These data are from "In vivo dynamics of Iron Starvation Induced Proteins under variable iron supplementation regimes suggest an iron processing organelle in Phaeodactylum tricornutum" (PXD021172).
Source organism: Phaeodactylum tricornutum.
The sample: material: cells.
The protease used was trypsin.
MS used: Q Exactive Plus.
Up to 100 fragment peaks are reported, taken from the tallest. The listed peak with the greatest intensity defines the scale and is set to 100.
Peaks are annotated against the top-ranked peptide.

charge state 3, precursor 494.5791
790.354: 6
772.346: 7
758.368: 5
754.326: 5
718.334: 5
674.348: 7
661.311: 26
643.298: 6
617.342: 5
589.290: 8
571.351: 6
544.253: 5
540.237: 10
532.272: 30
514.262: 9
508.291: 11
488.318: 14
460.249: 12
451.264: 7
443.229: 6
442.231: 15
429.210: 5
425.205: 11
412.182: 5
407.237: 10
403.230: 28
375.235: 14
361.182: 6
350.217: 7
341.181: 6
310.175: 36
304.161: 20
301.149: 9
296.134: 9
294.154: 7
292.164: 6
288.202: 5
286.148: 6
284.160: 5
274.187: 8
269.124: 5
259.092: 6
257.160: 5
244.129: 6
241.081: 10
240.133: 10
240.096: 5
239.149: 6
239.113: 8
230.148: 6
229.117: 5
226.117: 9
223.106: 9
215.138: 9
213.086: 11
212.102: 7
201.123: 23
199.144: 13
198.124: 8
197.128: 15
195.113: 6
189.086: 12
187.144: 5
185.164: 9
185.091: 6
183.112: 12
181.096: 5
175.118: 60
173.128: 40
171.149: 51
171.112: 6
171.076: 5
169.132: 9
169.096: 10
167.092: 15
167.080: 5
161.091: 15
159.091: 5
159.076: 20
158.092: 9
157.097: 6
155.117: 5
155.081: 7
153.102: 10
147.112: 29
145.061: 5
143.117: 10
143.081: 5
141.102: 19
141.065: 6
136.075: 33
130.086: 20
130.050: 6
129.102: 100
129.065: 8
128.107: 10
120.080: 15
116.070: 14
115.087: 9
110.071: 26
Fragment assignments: 175.118 (y1), 304.161 (y2), 403.230 (y3), 532.272 (y4), 661.311 (y5), 790.354 (y6), 171.112 (b1), 407.237 (b3), 508.291 (b4), 158.092 (y1-NH3), 286.148 (y2-H2O), 514.262 (y4-H2O), 643.298 (y5-H2O), 772.346 (y6-H2O), 143.117 (a1), 110.071 (Imm-H)
Ranking:
  (+57.02)-LVHTPSEEEVER (confidence 0.80)
  LVH(+57.02)TPSEEEVER (confidence 0.05)
Too few site-determining ions to place the modification firmly.